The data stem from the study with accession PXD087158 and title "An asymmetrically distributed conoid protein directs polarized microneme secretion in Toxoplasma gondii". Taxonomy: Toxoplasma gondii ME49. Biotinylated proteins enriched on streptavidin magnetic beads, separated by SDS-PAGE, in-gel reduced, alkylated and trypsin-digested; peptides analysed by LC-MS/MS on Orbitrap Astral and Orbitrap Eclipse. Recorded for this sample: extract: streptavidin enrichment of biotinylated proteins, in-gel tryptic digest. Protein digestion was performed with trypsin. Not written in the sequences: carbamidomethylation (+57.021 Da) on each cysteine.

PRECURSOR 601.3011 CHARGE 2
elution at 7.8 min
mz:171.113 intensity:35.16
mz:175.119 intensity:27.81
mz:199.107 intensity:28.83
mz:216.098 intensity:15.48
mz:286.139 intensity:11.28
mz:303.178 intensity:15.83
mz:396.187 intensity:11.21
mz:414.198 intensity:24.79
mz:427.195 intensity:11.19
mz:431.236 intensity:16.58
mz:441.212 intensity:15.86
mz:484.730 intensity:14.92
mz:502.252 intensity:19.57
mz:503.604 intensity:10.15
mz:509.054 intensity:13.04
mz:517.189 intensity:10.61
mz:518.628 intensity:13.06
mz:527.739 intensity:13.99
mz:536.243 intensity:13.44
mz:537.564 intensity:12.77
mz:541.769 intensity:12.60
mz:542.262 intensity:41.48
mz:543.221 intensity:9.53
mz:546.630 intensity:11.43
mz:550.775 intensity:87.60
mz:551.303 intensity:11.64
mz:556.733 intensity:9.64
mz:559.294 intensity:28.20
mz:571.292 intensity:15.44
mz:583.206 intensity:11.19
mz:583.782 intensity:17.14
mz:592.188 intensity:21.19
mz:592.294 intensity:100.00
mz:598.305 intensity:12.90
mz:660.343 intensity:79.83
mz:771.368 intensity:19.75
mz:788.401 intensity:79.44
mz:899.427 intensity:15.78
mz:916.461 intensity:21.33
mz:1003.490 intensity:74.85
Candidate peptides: {"TPSQQTQQQR": "confident"}
Modifications: none
Error: +2.4 ppm
Intensity explained: 77%
Bond coverage: 9 of 9
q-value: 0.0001
Taxon: Toxoplasma gondii
Measured neutral mass: 1200.588 Da
Residues whose order the peaks leave open: none
Assigned peaks:
171.113 a2
175.119 y1
199.107 b2
216.098 SQ internal
286.139 b3
303.178 y2
396.187 b4-H2O
414.198 b4
431.236 y3
441.212 PSQQ internal
502.252 y8^2+
541.769 y9-H2O^2+
542.262 b5
550.775 y9^2+
559.294 y4
592.294 p-H2O^2+
660.343 y5
771.368 b7
788.401 y6
899.427 b8
916.461 y7
1003.490 y8